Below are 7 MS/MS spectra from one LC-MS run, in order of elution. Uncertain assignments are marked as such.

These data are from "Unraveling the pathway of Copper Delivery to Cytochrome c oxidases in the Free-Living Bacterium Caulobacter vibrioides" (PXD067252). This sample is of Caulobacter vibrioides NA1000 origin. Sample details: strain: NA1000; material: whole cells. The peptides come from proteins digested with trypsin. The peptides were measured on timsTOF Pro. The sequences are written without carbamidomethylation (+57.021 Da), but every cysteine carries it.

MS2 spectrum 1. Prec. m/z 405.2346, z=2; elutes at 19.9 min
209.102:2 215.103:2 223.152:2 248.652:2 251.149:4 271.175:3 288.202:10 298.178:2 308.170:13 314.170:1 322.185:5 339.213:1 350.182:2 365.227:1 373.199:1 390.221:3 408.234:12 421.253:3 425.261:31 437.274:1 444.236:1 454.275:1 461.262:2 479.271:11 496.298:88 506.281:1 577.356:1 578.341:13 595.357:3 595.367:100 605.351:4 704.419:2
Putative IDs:
1. DVVAHLR: 99%
Peak annotations:
  595.367 y5+
  496.298 y4+
  425.261 y3+
  578.341 y5-NH3+
  308.170 int VAH
  408.234 y3-NH3+
  479.271 y4-NH3+
  288.202 y2+
  322.185 int AHL
  251.149 int HL
  421.253 int VAHL
  271.175 y2-NH3+
  248.652 y4++
  215.103 b2+
  209.102 int AH
  223.152 int HL-CO
  314.170 b3+

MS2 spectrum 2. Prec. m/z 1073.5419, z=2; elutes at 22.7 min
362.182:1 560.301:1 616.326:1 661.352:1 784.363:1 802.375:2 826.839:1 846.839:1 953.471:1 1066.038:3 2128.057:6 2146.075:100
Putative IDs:
1. EIHHAVDPAKSDDVLEKDK: 60%
Peak annotations:
  2146.075 prec+
  802.375 b7+
  362.182 b3-H2O+
  784.363 b7-H2O+

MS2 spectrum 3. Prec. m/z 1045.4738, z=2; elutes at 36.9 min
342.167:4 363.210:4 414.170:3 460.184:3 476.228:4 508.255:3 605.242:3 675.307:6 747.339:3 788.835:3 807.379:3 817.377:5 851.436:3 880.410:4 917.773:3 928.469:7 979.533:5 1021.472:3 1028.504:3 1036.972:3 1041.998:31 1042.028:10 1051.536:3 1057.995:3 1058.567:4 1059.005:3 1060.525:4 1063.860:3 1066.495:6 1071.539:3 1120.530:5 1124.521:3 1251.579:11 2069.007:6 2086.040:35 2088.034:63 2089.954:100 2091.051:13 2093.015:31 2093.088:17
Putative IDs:
1. EGSWLGAQDSLEAAAEDGQR: 60%
Peak annotations:
  2089.954 prec+
  675.307 y6+
  817.377 y8+
  460.184 b4+
  1036.972 prec-NH3++
  807.379 y16-NH3++

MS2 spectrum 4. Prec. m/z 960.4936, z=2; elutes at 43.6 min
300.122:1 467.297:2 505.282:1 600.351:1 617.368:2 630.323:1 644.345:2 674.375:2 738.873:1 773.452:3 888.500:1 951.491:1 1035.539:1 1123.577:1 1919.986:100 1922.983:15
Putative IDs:
1. TFLGLEHSFDVGLELSR: 90%
Peak annotations:
  1919.986 prec+
  773.452 y7+
  674.375 y6+
  617.368 y5+
  1035.539 y9+
  630.323 y11++
  951.491 prec-H2O++

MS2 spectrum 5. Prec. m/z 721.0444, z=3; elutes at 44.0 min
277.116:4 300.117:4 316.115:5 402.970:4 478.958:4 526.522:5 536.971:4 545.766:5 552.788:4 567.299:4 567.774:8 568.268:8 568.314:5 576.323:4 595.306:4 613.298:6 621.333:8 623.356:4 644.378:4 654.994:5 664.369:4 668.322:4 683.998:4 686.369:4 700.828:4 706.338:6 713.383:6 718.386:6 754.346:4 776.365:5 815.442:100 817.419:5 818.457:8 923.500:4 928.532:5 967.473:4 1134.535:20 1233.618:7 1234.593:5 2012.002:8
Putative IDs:
1. DAEIGKVYEEVLPPFEIGR: 90%
Peak annotations:
  815.442 y7+
  1134.535 b10+
  621.333 y5+
  567.774 b10++
  1233.618 b11+
  713.383 b7+
  718.386 y6+
  928.532 y8+
  316.115 b3+
  923.500 y16++
  277.116 int FE

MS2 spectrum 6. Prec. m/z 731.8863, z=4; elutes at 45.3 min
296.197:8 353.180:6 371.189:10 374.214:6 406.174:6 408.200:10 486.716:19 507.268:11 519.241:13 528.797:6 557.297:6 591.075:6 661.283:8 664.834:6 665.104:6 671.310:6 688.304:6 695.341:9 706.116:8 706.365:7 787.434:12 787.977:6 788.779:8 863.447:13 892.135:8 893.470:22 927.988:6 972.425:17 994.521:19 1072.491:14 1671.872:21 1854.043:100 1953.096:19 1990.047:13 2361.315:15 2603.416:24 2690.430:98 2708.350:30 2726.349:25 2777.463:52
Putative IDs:
1. FSSGWGAAAHVPTILIENHSLKPHAQR: 90%
Peak annotations:
  1854.043 y16+
  2690.430 y25+
  2777.463 y26+
  2603.416 y24+
  1953.096 y17+
  486.716 b10++
  972.425 b10+
  787.434 y22+++
  528.797 y9-NH3++
  374.214 y3+

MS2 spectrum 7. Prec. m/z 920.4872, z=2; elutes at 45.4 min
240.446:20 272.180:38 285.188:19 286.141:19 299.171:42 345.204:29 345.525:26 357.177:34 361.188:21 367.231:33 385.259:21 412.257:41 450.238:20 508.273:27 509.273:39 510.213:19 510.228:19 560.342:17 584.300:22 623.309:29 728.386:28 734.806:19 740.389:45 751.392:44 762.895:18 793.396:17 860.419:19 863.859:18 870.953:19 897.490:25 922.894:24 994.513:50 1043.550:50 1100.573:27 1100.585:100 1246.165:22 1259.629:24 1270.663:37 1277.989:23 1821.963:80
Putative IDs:
1. VGAALGDGVGFFQLYTPK: 90%
Peak annotations:
  1043.550 y8+
  740.389 b9+
  299.171 b4+
  412.257 b5+
  357.177 int ALGD
  623.309 b8-H2O+
  508.273 y4+
  1100.573 y9+
  584.300 b7+
  361.188 int GVGF
  870.953 y17++
  762.895 y14-NH3++